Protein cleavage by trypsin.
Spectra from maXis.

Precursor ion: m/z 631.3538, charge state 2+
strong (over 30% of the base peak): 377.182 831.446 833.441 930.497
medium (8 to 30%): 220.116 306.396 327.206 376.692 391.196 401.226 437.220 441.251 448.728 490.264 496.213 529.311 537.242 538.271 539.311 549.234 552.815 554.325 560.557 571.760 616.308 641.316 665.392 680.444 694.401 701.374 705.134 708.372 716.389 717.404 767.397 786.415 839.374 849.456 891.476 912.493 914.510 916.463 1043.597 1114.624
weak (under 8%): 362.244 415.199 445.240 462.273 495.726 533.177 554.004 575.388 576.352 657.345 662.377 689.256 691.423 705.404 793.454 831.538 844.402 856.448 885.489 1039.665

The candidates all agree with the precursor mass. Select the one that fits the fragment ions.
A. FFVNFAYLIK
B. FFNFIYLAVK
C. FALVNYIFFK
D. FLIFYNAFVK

(C)

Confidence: firm
Matched peaks: 327.206 (int. LVN), 377.182 (int. VNY), 391.196 (int. NYI), 441.251 (y3), 490.264 (int. LVNY), 538.271 (int. NYIF), 554.325 (y4), 708.372 (b6), 717.404 (y5), 831.446 (y6), 930.497 (y7), 1043.597 (y8), 1114.624 (y9)